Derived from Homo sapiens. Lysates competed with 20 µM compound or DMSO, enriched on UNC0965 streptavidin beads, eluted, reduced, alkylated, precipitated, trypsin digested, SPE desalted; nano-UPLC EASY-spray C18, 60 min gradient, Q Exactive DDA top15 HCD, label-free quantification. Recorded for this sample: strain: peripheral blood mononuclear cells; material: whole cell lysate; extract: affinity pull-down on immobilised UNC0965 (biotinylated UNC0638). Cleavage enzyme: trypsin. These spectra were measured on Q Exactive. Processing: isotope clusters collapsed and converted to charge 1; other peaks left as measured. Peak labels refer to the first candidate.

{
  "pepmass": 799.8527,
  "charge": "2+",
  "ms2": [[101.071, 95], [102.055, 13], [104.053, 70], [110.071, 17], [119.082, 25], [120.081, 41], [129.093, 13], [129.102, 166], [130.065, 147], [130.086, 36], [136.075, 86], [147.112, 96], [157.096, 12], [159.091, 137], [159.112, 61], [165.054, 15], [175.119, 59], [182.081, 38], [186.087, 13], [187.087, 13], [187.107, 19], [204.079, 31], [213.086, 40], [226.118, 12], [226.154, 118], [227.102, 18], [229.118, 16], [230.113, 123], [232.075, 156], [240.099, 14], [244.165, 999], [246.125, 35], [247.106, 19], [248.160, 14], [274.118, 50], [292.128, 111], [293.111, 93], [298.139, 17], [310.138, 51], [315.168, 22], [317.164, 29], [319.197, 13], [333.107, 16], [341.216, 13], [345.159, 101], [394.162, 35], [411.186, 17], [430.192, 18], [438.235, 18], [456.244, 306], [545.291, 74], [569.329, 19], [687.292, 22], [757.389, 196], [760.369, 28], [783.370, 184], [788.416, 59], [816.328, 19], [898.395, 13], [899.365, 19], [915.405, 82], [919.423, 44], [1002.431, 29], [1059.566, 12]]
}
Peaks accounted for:
101.071 immonium Q
102.055 immonium E
136.075 immonium Y
159.091 immonium W
182.081 y1
292.128 y2-H2O
293.111 y2-NH3
310.138 y2
394.162 y3-NH3
411.186 y3
430.192 b4
687.292 b6
783.370 y6
816.328 b7
915.405 b8
1002.431 b9
First choice: GDKEEQEVSWTQY
Estimated probability: 0.99
Modified residues: none; Elemental formula: C69H99N17O27; Calculated monoisotopic mass: 1597.6896 Da; Matched intensity: 23%; Cleavages seen: 8 of 12; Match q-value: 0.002; From protein: Rho GTPase-activating protein 4 (ARHGAP4, P98171); Position in protein: 471-483; Taxon: Homo sapiens; Observed mass: 1597.691 Da; Specificity: one end was not made by the enzyme